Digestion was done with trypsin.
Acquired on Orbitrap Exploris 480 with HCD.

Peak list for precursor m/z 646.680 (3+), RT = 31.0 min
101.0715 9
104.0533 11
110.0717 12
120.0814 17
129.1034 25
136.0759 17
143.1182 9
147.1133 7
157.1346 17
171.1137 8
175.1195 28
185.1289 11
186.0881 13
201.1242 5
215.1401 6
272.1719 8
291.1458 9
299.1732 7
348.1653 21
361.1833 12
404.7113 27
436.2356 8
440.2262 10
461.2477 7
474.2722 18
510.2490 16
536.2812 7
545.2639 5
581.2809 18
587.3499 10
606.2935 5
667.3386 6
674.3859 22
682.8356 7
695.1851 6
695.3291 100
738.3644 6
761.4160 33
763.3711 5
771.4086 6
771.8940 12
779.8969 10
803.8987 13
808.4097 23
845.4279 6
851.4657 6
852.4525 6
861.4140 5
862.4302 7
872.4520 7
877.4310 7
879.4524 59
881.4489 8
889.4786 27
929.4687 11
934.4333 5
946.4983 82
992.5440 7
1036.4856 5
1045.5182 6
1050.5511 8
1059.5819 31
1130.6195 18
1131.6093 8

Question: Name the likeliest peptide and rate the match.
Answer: HAGPFANIAIGQSSIIADR, 0.99

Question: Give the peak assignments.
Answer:
101.0715	Q immonium
110.0717	H immonium
120.0814	F immonium
143.1182	internal IG-CO
157.1346	internal IA-CO
171.1137	internal IG
175.1195	y1
185.1289	internal IA
186.0881	internal AN
201.1242	internal SI
291.1458	b6++
299.1732	internal ANI
348.1653	b7++
361.1833	y3
404.7113	b8++
436.2356	y8-H2O++
440.2262	b9++
474.2722	y4
510.2490	b5
581.2809	b6
587.3499	y5
667.3386	b14-H2O++
674.3859	y6
695.3291	b7
761.4160	y7
808.4097	b8
862.4302	b9-NH3
872.4520	y8-NH3
879.4524	b9
889.4786	y8
929.4687	y9-NH3
946.4983	y9
992.5440	b10
1059.5819	y10
1130.6195	y11

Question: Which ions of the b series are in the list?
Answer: b5, b6, b7, b8, b9 and b10.

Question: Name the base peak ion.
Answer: The signal at m/z 695.3291 is annotated b7: the first 7 residues (HAGPFAN), charge 1+.

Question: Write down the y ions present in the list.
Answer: y1, y3, y4, y5, y6, y7, y8, y9, y10 and y11.